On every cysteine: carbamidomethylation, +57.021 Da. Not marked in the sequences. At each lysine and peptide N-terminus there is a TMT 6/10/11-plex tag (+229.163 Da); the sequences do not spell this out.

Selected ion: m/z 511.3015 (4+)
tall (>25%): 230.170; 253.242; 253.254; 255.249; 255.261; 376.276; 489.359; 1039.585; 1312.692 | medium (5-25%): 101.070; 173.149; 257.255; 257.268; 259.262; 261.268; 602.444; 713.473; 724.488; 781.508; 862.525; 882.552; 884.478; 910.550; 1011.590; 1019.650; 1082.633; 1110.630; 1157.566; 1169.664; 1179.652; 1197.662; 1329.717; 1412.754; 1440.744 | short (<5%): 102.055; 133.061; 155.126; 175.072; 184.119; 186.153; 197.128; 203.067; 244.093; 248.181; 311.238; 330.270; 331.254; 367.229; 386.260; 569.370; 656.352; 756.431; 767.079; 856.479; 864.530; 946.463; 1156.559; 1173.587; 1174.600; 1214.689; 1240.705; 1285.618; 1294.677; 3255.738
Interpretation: HKGEEASDQLLK 99%
Modified residues: only the fixed ones; Chemical formula: C81[13C]12H155N20[15N]3O27; Share of listed intensity explained: 56%; Bond coverage: 11 of 11; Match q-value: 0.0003; Observed mass: 2041.177 Da; Stretches of unproven order: none
Labelled peaks:
| m/z | ion |
|---|---|
| 101.07 | Imm-Q |
| 102.06 | Imm-E |
| 175.07 | internal-SD-CO |
| 184.12 | b1^2 |
| 203.07 | internal-SD |
| 230.17 | cleaved tag |
| 244.09 | internal-DQ |
| 367.23 | b1 |
| 376.28 | y1 |
| 489.36 | y2 |
| 602.44 | y3 |
| 713.47 | y4-NH3 |
| 724.49 | b2 |
| 781.51 | b3 |
| 882.55 | a4 |
| 910.55 | b4 |
| 1039.59 | b5 |
| 1082.63 | a6 |
| 1110.63 | b6 |
| 1169.66 | a7 |
| 1179.65 | b7-H2O |
| 1197.66 | b7 |
| 1294.68 | b8-H2O |
| 1312.69 | b8 |
| 1412.75 | a9 |
| 1440.74 | b9 |

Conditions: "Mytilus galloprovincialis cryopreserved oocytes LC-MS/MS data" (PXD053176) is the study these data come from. Taxonomy: Mytilus galloprovincialis. Sample details: material: oocytes; multiplexed conditions: seawater control, DMSO 1.5 M, ethylene glycol 1.5 M, each cryoprotectant with flash freezing or monitored slow freezing; fraction: 4. Peptides were produced with trypsin as the protease. The data come from LTQ Orbitrap Elite.